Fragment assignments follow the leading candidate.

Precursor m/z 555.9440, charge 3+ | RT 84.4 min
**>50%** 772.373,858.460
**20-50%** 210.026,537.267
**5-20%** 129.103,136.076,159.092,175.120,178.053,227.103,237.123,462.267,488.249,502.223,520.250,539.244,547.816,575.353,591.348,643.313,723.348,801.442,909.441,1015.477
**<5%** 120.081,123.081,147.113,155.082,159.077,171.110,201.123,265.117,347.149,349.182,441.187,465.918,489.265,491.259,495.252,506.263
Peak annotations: 136.08 immonium Y, 171.11 b2, 175.12 y1, 349.18 y3, 462.27 y4, 575.35 y5, 643.31 b6-H2O, 801.44 y7, 858.46 y8
Suggested sequence: IGTPEYM[Oxidation]GPELISSR
Confidence: high
Other possibilities: none
PTMs: oxidation on M7 | Molecular formula: C72H116N18O25S | Calculated monoisotopic mass: 1664.8080 Da | Precursor error: +1.3 ppm | Share of listed intensity explained: 30% | Cleavages seen: 7 of 14 | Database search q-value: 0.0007 | Source protein: Uncharacterized protein (CHLRE_16g657350v5, A8J8I4) | Location: 217-231 | Protein's organism: Chlamydomonas reinhardtii | Observed mass: 1664.810 Da

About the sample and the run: Taxonomy: Chlamydomonas reinhardtii. Experimental condition: material: isolated lipid droplets; treatment: nitrogen starvation; genotype: abhd1-2 knockout. Proteolytic enzyme: trypsin. Acquired on Q Exactive HF.